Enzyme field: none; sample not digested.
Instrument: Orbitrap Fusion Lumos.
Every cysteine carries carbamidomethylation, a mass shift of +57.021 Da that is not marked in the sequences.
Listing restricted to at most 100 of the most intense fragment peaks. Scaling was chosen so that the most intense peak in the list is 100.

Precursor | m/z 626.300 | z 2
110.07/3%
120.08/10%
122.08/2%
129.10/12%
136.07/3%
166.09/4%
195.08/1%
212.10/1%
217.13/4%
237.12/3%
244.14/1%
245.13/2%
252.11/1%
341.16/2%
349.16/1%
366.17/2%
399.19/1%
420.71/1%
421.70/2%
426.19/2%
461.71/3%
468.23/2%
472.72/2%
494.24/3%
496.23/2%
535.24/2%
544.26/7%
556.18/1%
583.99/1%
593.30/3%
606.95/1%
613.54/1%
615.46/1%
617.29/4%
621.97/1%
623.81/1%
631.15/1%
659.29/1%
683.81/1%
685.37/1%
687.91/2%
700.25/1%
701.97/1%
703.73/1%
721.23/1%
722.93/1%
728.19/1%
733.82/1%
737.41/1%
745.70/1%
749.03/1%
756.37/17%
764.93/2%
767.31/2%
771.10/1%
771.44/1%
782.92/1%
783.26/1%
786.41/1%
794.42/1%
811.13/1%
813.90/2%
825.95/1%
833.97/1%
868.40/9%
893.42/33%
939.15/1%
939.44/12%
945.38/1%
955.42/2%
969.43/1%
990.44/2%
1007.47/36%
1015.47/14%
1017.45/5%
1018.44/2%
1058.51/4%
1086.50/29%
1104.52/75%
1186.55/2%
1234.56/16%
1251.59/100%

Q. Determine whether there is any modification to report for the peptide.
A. No.

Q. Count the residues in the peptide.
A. Length: 10 residues.

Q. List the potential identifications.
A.
* FPNHYREAAF (99%)

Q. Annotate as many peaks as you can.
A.
  1251.59 p
  1104.52 y9
  1007.47 y8
  893.42 y7
  1086.50 b9
  756.37 y6
  1015.47 b8
  120.08 imm F
  544.26 y9-NH3(2+)
  1058.51 a9
  166.09 y1
  217.13 a2
  617.29 p-H2O(2+)
  110.07 imm H
  136.07 imm Y
  593.30 y5
  237.12 y2
  496.23 b4
  245.13 b2
  341.16 b3-H2O
  468.23 a4
  472.72 b7(2+)
  535.24 b9-NH3(2+)
  990.44 y8-NH3
  349.16 int. PNH
  212.10 int. PN
  659.29 b5
  252.11 int. NH

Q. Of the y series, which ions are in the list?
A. y1, y2, y5, y6, y7, y8 and y9.

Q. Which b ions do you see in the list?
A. b2, b4, b5, b7, b8 and b9.

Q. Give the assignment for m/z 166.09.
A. Peak m/z 166.09 -> y1: the last residue (F), charge 1+.

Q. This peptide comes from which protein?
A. Transcription factor RelB (RELB, Q01201, Homo sapiens), residues 558 to 567.